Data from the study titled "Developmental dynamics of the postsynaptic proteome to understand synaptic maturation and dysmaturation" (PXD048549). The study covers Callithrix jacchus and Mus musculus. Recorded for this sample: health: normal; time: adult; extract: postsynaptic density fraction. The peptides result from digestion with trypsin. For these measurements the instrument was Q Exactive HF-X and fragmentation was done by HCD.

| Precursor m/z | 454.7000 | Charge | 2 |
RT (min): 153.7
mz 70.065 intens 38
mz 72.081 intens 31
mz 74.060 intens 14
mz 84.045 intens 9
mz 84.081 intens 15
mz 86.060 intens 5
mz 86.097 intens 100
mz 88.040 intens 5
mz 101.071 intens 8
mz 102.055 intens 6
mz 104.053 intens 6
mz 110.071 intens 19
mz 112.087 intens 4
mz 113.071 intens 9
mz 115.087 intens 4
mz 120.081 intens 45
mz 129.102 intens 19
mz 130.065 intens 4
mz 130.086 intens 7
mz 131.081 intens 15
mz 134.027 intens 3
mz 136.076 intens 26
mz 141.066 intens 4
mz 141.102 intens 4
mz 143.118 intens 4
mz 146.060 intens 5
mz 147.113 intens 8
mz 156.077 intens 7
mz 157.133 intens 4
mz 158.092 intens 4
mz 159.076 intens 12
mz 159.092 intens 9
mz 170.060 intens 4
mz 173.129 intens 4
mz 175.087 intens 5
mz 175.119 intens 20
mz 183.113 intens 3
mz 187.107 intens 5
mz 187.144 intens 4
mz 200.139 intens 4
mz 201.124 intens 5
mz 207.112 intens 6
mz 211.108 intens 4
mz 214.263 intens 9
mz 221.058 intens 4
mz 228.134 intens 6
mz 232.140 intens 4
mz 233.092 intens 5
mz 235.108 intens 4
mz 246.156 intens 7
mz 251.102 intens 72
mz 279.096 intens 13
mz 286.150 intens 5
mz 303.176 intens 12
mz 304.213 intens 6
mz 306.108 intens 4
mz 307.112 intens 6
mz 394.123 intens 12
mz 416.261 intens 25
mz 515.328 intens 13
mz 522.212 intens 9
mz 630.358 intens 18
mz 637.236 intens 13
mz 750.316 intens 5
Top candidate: GTLDC(cm)WR 50%; alternatively GTIDC(cm)WR 50%
Leucine and isoleucine cannot be told apart here.
Neutral mass: 907.385 Da
Ion assignments for the first candidate: 175.119 y1, 522.212 y3, 637.236 y4, 750.316 y5, 159.076 b2, 158.092 y1-NH3, 141.066 b2-H2O, 131.081 a2, 74.060 immonium T, 86.097 immonium L/I, 88.040 immonium D, 112.087 immonium R-NH3, 159.092 immonium W
Probable second peptide in the scan: DYDVLAGR/2 at m/z 454.73, with 232.140 y2, 279.096 b2, 303.176 y3, 394.123 b3, 416.261 y4, 515.328 y5, 630.358 y6